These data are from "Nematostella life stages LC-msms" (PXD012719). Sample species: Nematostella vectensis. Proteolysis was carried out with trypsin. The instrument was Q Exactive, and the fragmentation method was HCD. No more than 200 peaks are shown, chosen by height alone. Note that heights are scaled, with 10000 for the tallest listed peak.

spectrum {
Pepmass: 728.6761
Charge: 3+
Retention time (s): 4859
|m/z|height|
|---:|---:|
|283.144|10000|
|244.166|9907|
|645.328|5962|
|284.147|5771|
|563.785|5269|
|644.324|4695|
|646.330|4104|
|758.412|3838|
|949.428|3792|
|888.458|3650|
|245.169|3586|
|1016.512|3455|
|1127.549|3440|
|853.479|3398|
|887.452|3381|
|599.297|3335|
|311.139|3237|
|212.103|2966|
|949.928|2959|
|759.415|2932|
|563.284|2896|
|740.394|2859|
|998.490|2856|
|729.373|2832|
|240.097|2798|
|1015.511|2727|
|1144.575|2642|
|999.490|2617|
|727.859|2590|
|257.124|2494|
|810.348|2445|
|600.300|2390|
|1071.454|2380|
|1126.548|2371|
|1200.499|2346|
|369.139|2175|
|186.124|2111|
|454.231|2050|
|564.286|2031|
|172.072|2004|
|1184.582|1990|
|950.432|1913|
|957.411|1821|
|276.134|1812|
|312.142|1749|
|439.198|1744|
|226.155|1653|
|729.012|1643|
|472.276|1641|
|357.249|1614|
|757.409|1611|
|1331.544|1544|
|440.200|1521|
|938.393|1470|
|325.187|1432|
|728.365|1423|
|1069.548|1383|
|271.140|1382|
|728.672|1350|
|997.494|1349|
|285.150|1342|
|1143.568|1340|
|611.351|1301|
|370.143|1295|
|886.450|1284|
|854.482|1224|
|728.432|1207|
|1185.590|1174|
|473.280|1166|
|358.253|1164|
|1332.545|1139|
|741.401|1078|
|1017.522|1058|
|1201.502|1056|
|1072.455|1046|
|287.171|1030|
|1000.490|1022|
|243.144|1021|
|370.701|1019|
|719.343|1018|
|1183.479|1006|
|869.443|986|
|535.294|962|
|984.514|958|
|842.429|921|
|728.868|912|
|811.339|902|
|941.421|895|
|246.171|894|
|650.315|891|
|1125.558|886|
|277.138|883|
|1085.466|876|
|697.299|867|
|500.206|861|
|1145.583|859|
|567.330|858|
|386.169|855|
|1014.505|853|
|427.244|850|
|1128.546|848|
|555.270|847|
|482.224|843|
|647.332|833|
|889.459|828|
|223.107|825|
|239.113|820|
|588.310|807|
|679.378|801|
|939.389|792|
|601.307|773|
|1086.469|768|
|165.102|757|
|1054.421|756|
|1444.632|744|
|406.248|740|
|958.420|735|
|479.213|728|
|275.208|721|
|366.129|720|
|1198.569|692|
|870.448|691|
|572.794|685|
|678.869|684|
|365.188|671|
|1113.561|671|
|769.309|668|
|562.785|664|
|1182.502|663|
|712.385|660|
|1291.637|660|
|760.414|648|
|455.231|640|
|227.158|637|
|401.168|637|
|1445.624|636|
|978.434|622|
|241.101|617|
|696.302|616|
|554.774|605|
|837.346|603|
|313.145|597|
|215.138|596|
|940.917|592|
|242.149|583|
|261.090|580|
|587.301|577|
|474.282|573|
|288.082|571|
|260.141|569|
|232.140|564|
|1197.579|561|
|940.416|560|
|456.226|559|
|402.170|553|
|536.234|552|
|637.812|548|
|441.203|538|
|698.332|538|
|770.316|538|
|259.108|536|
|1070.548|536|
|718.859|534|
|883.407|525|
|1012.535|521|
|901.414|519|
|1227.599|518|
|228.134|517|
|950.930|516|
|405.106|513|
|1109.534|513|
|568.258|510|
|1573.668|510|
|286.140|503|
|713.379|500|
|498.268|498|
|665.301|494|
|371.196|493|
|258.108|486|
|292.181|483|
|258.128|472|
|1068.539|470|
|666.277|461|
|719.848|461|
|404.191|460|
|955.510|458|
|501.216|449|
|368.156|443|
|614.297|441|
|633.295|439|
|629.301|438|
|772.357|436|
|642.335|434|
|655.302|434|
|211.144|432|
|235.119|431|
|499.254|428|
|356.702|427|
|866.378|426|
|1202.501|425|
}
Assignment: TGKPNIELMENFC[Carbamidomethyl]DEMKK
How sure: 0.99
Modifications: carbamidomethylation on C13 | Chemical formula: C92H150N24O31S3 | Monoisotopic mass: 2183.0061 Da | Precursor error: +0.2 ppm | Bonds covered: 13 of 17 | Protein match: Protein NDRG3 (NEMVEDRAFT_v1g247562, A7SUY2)
Explained peaks: 949.428 -> y15++, 853.479 -> b8, 949.928 -> y15++ 13C, 740.394 -> b7, 810.348 -> y6, 1071.454 -> y8, 1200.499 -> y9, 950.432 -> y15++ 13C2, 957.411 -> y7, 729.012 -> parent+++ 13C, 1331.544 -> y10, 728.672 -> parent+++, 611.351 -> b6, 854.482 -> b8 13C, 1332.545 -> y10 13C, 741.401 -> b7 13C, 1201.502 -> y9 13C, 1072.455 -> y8 13C, 287.171 -> b3, 370.701 -> b7++, 1183.479 -> y9-NH3, 535.294 -> y4, 984.514 -> b9, 941.421 -> y15-H2O++ 13C2, 650.315 -> y5, 427.244 -> b8++, 1054.421 -> y8-NH3, 1444.632 -> y11, 406.248 -> y3, 958.420 -> y7 13C, 479.213 -> y7++, 275.208 -> y2, 1113.561 -> b10, 1182.502 -> y9-H2O, 1445.624 -> y11 13C, 940.917 -> y15-H2O++ 13C, 940.416 -> y15-H2O++, 536.234 -> y8++, 1227.599 -> b11, 950.930 -> y15++ 13C3, 1573.668 -> y12, 498.268 -> b5, 666.277 -> y10++, 614.297 -> b11++, 633.295 -> y5-NH3, 1202.501 -> y9 13C2